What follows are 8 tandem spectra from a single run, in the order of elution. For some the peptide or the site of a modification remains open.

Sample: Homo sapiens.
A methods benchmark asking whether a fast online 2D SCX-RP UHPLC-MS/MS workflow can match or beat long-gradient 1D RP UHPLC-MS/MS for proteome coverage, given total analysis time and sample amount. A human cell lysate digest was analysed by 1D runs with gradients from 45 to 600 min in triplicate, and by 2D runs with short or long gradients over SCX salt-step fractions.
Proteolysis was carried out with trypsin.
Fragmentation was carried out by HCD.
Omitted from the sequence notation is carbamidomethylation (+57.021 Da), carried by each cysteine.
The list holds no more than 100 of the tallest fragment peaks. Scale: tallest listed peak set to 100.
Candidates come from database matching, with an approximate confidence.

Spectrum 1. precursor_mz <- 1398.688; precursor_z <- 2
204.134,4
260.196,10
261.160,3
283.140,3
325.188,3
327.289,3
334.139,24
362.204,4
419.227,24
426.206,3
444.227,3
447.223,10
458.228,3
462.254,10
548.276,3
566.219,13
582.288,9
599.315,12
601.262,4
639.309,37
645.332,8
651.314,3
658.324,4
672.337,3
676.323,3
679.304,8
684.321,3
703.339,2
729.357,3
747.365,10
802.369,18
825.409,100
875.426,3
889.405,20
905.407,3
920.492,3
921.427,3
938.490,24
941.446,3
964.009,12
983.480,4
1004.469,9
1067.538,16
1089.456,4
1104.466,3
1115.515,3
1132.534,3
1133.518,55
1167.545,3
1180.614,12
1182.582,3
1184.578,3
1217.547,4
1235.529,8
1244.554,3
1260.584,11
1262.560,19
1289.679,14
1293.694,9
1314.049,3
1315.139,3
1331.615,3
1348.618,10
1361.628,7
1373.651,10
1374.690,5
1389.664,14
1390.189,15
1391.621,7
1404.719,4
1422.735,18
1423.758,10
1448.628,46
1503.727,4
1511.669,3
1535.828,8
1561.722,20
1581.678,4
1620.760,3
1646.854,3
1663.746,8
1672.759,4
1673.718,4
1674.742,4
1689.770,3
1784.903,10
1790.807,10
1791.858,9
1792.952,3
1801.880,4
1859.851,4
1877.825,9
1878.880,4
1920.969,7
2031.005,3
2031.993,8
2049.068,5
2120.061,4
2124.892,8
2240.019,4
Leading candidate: DAFITQAQEQQIELLEIPEHSDIK selected as M+1
Match confidence: 90%
Formula: C123H195N31O43
Explained peaks: y2+ at 260.196; y4+ at 462.254; y5+ at 599.315; y7+ at 825.409; y8+ at 938.490; y9+ at 1067.538; y10+ at 1180.614; y11+ at 1293.694; y12+ at 1422.735; y13+ at 1535.828; y16+ at 1920.969; y17+ at 2049.068; y18+ at 2120.061; b3+ at 334.139; b4+ at 447.223; b5+ at 548.276; b6+ at 676.323; b7+ at 747.365; b8+ at 875.426; b9+ at 1004.469; b10+ at 1132.534; b11+ at 1260.584; b12+ at 1373.651; y5-NH3+ at 582.288; y8-H2O+ at 920.492; y12-H2O+ at 1404.719; y14-NH3+ at 1646.854; y17-H2O+ at 2031.005; y17-NH3+ at 2031.993; b6-H2O+ at 658.324; b7-H2O+ at 729.357; b10-NH3+ at 1115.515; a4+ at 419.227; int FIT at 362.204; int PEHSD at 566.219; int PEHSDI at 679.304

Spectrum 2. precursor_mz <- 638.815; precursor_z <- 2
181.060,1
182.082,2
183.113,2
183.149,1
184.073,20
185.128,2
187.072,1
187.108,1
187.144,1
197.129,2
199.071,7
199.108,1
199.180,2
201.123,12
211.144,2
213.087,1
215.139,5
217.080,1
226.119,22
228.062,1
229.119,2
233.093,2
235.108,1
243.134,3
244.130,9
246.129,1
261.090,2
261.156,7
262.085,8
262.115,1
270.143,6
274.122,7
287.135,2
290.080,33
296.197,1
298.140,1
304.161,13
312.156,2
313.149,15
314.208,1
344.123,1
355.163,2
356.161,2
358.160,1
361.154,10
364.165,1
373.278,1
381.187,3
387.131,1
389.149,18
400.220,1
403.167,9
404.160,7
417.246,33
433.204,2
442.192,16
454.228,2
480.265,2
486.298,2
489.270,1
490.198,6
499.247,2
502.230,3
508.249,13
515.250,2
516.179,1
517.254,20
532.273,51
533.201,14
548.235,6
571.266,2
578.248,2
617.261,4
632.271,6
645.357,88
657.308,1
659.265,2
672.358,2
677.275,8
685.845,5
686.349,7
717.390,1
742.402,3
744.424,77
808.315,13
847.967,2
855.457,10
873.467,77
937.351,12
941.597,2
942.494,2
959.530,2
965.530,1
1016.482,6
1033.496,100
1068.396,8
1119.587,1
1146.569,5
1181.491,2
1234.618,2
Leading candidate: (+43.01)-SICEVLDLER
Match confidence: 99%
Formula: C52H89N15O20S
Explained peaks: y2+ at 304.161; y3+ at 417.246; y4+ at 532.273; y5+ at 645.357; y6+ at 744.424; y7+ at 873.467; y8+ at 1033.496; y8++ at 517.254; b2+ at 244.130; b3+ at 404.160; b4+ at 533.201; b5+ at 632.271; y2-NH3+ at 287.135; y3-NH3+ at 400.220; y4-NH3+ at 515.250; y7-H2O+ at 855.457; y8-NH3+ at 1016.482; y8-H2O++ at 508.249; b2-H2O+ at 226.119; int EV-CO at 201.123; int LE-CO at 215.139; int EV at 229.119; int LE at 243.134; int IC-CO at 246.129; int CE-CO at 262.085; int IC at 274.122; int CE at 290.080; int DLE at 358.160; int CEV at 389.149; int ICE at 403.167; int ICEV at 502.230

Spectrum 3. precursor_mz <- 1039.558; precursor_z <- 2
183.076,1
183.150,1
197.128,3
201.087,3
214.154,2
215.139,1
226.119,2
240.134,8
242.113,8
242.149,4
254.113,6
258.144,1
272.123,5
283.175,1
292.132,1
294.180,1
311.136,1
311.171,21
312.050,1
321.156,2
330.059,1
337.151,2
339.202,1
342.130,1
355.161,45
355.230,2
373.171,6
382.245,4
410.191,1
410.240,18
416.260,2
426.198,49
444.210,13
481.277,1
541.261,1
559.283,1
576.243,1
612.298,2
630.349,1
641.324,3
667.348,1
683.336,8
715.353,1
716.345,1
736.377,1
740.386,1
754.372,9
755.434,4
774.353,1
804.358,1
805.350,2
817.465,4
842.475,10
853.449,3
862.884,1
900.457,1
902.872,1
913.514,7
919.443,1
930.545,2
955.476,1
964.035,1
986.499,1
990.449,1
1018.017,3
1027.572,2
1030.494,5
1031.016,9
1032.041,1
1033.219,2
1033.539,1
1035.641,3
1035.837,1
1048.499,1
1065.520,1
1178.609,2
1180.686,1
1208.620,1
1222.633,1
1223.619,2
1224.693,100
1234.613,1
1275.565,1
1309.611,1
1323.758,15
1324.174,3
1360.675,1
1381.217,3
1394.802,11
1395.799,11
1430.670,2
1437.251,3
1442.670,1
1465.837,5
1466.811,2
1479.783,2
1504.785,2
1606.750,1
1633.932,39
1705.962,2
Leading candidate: (+43.01)-ASATAPAAAVPTLASPLEQLR
Match confidence: 90%
Formula: C90H152N26O30
Explained peaks: y3+ at 416.260; y6+ at 755.434; y7+ at 842.475; y8+ at 913.514; y11+ at 1224.693; y12+ at 1323.758; y13+ at 1394.802; y14+ at 1465.837; y16+ at 1633.932; y16++ at 817.465; int APA at 240.134; int AAV at 242.149; int APAA at 311.171; int AAVP at 339.202; int PAAAV at 410.240; y13+ isotope at 1395.799

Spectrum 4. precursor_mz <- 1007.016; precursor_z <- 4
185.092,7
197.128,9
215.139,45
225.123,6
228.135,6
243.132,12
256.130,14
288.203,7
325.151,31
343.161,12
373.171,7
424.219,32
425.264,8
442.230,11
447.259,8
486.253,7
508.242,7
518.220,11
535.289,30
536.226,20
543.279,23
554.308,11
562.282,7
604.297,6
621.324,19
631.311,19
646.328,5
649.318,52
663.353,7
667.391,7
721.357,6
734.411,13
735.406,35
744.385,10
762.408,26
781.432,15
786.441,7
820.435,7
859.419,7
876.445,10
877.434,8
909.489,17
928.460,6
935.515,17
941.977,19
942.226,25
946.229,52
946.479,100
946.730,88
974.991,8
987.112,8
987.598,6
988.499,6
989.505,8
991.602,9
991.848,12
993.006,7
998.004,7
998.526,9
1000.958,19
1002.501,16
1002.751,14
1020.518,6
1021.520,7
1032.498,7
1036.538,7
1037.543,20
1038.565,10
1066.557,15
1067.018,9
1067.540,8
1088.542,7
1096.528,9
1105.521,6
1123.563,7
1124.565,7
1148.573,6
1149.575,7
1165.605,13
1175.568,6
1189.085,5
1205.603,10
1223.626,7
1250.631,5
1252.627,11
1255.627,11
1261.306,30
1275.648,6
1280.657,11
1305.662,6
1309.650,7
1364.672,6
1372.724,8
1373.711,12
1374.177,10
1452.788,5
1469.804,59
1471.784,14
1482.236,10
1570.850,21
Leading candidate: EIPASQLSHVSESVNNSIFHQIAEQLQQQNLEHLR selected as M+1
Match confidence: 80%
Next best: EIPASQ(+0.98)LSHVSESVNNSIFHQIAEQLQQQNLEHLR (5%)
Explained peaks (best match): y2+ at 288.203; y3+ at 425.264; y4+ at 554.308; y5+ at 667.391; y6+ at 781.432; y7+ at 909.489; y8+ at 1037.543; y9+ at 1165.605; y16++ at 993.006; y17++ at 1066.557; y20++ at 1223.626; y21++ at 1280.657; y23++ at 1373.711; y33+++ at 1261.306; y33++++ at 946.229; b2+ at 243.132; b11+ at 1149.575; b19++ at 1020.518; b24++ at 1309.650; y9-NH3+ at 1148.573; b2-H2O+ at 225.123; b9-NH3+ at 946.479; b12-NH3++ at 631.311; b25-H2O++ at 1364.672; a2+ at 215.139; precursor-NH3++++ at 1002.501; int PAS at 256.130; int QIAE at 442.230; precursor-NH3++++ isotope at 1002.751

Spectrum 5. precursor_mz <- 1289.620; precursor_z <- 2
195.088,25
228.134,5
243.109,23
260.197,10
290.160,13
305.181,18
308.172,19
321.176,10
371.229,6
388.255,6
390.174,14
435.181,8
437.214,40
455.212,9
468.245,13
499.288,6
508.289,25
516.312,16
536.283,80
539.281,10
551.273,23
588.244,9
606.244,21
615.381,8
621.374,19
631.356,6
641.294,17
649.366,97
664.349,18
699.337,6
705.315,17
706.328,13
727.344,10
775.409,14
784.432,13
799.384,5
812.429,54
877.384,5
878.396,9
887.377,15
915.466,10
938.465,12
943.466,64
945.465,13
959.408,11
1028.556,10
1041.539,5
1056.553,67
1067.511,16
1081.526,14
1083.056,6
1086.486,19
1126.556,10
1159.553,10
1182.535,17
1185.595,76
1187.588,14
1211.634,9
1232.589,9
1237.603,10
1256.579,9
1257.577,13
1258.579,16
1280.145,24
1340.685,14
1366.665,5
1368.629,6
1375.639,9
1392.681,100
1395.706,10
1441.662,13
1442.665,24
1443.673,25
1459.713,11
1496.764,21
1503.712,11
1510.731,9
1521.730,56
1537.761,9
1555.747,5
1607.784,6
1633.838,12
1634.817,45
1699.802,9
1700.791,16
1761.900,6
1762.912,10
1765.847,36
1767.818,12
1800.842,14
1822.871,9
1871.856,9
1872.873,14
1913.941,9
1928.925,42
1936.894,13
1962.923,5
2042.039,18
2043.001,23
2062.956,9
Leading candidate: HGLEVIYMIEPIDEYCVQQLK selected as M+1
Match confidence: 90%
Formula: C116H181N27O35S2
Explained peaks: y2+ at 260.197; y3+ at 388.255; y4+ at 516.312; y5+ at 615.381; y6+ at 775.409; y7+ at 938.465; y8+ at 1067.511; y9+ at 1182.535; y11+ at 1392.681; y12+ at 1521.730; y13+ at 1634.817; y14+ at 1765.847; y15+ at 1928.925; b2+ at 195.088; b3+ at 308.172; b4+ at 437.214; b5+ at 536.283; b6+ at 649.366; b7+ at 812.429; b8+ at 943.466; b9+ at 1056.553; b10+ at 1185.595; b16+ at 1962.923; b19++ at 1159.553; y3-NH3+ at 371.229; y4-NH3+ at 499.288; y11-NH3+ at 1375.639; y12-H2O+ at 1503.712; y18-H2O++ at 1126.556; b3-H2O+ at 290.160; b6-H2O+ at 631.356; a5+ at 508.289; a6+ at 621.374; a7+ at 784.432; a9+ at 1028.556; precursor-H2O++ at 1280.145; int VQ at 228.134; int EPID at 455.212

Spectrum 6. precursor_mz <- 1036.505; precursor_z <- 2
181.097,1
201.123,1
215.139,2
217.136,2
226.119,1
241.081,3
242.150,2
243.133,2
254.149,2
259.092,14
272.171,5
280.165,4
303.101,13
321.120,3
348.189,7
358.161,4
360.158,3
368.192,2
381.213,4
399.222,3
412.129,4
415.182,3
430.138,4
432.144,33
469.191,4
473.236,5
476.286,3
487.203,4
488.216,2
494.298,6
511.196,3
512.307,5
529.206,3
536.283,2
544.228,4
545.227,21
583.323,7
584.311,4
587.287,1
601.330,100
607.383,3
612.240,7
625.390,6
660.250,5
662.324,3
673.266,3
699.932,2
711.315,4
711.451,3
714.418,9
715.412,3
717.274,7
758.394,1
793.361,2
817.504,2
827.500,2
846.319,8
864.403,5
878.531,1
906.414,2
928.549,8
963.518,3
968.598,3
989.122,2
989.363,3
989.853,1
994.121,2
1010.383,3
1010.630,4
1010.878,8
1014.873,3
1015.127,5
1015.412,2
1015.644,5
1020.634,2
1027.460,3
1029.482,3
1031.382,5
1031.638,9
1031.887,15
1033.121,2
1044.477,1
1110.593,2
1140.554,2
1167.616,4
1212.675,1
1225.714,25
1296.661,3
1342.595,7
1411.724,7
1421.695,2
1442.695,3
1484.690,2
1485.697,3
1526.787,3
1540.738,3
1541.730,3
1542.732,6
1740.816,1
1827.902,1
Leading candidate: (+43.01)-MEELDGEPTVTLIPGVNSK
Match confidence: 90%
Formula: C88H146N22O33S
Explained peaks: y3+ at 348.189; y6+ at 601.330; y7+ at 714.418; y8+ at 827.500; y9+ at 928.549; y12+ at 1225.714; y15+ at 1526.787; y6-H2O+ at 583.323; y6-NH3+ at 584.311; int PGV at 254.149; int ELD at 358.161; int PGVN at 368.192; int PTVT at 399.222; int ELDG at 415.182; int EELD at 487.203; int PTVTL at 512.307; int PTVTLI at 625.390

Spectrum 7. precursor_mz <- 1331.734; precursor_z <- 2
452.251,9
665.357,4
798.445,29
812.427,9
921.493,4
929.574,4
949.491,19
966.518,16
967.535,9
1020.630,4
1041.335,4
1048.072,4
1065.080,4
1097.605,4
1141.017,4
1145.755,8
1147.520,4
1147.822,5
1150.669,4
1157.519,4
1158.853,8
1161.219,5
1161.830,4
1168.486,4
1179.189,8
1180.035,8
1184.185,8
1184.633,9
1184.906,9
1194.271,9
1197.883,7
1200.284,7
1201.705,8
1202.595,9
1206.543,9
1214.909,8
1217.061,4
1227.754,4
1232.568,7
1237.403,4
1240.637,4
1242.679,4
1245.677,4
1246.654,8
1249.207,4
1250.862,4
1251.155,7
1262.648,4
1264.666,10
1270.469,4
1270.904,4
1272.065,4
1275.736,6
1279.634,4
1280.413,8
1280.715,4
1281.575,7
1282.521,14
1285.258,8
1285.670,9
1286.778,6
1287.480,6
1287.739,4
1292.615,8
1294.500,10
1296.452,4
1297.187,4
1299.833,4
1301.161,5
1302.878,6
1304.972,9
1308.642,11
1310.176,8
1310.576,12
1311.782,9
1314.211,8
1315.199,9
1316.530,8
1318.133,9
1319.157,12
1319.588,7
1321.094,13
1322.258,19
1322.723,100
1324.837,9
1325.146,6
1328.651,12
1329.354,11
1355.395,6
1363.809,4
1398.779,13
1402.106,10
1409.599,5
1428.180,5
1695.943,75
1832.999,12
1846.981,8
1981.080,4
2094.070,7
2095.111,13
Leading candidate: QGGLLVNFHPSILTCLLPQLTSPR selected as M+1
Match confidence: 90%
Formula: C120H197N33O33S
Explained peaks: y7+ at 798.445; y10+ at 1184.633; y11+ at 1285.670; y12+ at 1398.779; y15+ at 1695.943; y16+ at 1832.999; b9+ at 966.518; b5-NH3+ at 452.251; b7-NH3+ at 665.357; b8-NH3+ at 812.427; b9-NH3+ at 949.491; b12-H2O+ at 1245.677; b12-NH3+ at 1246.654; b17-NH3+ at 1846.981; precursor-NH3++ at 1322.723

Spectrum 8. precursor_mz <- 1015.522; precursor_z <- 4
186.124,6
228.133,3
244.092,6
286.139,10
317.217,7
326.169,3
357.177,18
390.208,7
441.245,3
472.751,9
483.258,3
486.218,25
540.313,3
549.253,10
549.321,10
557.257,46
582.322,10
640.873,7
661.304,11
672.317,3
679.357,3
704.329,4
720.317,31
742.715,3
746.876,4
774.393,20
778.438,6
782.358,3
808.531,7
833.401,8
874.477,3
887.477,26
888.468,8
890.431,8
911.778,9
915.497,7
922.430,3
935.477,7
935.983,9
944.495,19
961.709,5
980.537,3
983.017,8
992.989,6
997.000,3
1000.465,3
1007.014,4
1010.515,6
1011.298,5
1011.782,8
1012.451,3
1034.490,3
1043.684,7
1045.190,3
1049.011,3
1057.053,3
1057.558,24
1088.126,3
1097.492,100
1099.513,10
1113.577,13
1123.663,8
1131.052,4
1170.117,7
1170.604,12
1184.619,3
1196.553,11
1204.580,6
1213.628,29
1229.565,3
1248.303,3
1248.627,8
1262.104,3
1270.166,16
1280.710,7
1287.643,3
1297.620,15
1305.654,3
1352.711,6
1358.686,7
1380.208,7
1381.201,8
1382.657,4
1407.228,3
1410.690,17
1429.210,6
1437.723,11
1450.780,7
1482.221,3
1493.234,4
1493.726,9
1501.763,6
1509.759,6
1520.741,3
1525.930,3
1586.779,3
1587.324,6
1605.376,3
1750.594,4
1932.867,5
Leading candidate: RNDFQLIGIQDGYLSLLQDSGEVREDLRLPEGDLGK
Match confidence: 90%
Formula: C176H284N50O60
Explained peaks: y3+ at 317.217; y10++ at 549.321; y17++ at 935.477; y18++ at 992.989; y20++ at 1113.577; y20+++ at 742.715; y21++ at 1170.117; y22++ at 1213.628; y23++ at 1270.166; y25++ at 1380.208; y26++ at 1437.723; y27++ at 1501.763; y29++ at 1586.779; b5+ at 661.304; b6+ at 774.393; b7+ at 887.477; b8+ at 944.495; b8++ at 472.751; b12++ at 679.357; b13+ at 1520.741; b33+++ at 1248.303; y2-H2O+ at 186.124; y10-H2O++ at 540.313; y26-NH3++ at 1429.210; y27-NH3++ at 1493.234; int GEV at 286.139; int IQD at 357.177; y17++ isotope at 935.983; b33+++ isotope at 1248.627; y27-NH3++ isotope at 1493.726